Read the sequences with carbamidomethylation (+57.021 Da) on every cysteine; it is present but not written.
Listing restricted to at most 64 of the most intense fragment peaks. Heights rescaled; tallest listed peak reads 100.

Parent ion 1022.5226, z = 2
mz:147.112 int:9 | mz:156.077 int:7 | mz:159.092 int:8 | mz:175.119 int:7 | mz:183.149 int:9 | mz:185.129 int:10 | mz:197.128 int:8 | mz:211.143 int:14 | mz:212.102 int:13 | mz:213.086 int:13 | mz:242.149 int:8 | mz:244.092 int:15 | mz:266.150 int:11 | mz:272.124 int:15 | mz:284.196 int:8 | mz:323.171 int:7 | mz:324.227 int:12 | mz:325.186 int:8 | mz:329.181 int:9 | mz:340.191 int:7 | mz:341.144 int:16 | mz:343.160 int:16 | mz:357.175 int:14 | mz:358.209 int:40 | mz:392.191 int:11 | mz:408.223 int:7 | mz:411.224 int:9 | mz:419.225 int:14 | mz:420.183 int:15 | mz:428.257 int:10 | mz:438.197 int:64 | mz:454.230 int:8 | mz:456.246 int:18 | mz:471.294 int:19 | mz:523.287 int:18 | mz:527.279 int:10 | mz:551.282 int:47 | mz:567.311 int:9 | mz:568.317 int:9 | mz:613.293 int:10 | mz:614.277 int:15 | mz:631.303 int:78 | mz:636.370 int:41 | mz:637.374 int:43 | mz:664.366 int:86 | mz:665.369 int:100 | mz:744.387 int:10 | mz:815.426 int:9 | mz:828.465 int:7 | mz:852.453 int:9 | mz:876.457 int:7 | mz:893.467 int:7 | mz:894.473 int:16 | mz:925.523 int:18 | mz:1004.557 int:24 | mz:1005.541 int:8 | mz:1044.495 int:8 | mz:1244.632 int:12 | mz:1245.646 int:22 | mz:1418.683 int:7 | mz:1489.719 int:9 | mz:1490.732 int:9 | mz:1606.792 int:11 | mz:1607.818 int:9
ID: VGDALVAFNLNDALPDTNGK
Est. probability: 0.99
Theoretical neutral mass: 2043.0273 Da | Precursor error: +1.6 ppm | Intensity explained: 24%
Annotation:
ion	m/z
y6	631.303
b5	456.246
b4	343.160
b3	272.124
int GDA	244.092
y6-17	614.277
y4	419.225
int GDAL	357.175
y6-18	613.293
y7	744.387
y8	815.426
y1	147.112
y14 iso1	1490.732
y14	1489.719
b16-18	1607.818
int ALV	284.196
y10	1044.495
y13	1418.683

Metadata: Recorded for this sample: organism: human gut metagenome; material: feces. Digestion was done with trypsin. MS used: Q Exactive HF.